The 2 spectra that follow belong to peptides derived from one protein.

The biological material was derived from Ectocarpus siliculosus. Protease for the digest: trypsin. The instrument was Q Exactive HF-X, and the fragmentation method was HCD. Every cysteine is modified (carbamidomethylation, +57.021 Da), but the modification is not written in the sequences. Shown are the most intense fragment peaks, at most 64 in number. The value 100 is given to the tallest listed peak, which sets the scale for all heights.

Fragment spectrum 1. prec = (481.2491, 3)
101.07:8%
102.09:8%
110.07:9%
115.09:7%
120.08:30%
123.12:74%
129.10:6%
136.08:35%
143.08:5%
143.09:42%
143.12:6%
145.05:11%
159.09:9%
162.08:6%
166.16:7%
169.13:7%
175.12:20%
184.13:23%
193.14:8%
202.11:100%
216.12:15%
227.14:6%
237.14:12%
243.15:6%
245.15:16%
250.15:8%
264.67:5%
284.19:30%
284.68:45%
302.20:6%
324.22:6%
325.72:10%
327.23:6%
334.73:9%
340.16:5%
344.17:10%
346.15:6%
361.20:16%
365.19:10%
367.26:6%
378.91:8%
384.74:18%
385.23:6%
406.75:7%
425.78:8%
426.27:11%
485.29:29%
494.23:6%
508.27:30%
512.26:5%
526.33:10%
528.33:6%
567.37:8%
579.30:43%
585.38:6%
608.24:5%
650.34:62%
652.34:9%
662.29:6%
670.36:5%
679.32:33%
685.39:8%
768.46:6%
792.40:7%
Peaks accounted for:
- 650.34: y5
- 579.30: y4
- 679.32: b6
- 120.08: immonium F
- 508.27: y3
- 175.12: y1
- 361.20: y2
- 237.14: b2
- 365.19: b3
- 344.17: y2-NH3
- 110.07: immonium H
- 159.09: immonium W
- 101.07: immonium Q
- 792.40: b7
- 494.23: b4
- 662.29: b6-NH3
- 340.16: b6²⁺
Candidate peptides:
* VHQEQGLAAFWR 99%

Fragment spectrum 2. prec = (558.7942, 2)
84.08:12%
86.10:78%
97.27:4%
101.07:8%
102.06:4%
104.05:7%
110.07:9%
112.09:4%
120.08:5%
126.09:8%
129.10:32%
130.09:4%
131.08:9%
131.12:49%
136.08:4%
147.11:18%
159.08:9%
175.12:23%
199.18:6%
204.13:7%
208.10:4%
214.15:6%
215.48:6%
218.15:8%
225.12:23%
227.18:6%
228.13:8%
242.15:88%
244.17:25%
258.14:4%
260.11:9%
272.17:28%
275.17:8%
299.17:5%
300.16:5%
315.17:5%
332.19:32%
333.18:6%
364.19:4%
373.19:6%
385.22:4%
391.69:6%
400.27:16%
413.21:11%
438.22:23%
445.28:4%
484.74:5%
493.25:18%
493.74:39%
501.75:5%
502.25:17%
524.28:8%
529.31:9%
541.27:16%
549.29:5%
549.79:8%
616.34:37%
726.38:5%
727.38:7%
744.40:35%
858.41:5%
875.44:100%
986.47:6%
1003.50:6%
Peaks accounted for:
- 875.44: y7
- 242.15: b2
- 86.10: immonium L/I
- 493.74: y8-NH3²⁺
- 616.34: y5
- 744.40: y6
- 272.17: y2
- 175.12: y1
- 225.12: b2-NH3
- 438.22: y7²⁺
- 493.25: y8-H2O²⁺
- 502.25: y8²⁺
- 400.27: y3
- 84.08: immonium K-NH3
- 529.31: y4
- 260.11: int(QM)
- 101.07: immonium Q
- 549.79: parent-H2O²⁺
- 104.05: immonium M
- 373.19: b3
- 986.47: y8-NH3
- 214.15: a2
- 1003.50: y8
- 858.41: y7-NH3
- 726.38: y6-H2O
- 102.06: immonium E
- 258.14: int(EK)
- 364.19: y6-NH3²⁺
- 112.09: immonium R-NH3
Candidate peptides:
* LQMQSEKPR 99%

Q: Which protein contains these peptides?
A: ADP/ATP translocase (Esi_0211_0009, D7FR66).

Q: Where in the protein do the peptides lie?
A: VHQEQGLAAFWR (64-75), LQMQSEKPR (242-250).

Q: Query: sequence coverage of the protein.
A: The peptides include 21 of the 305 residues of the protein (7%).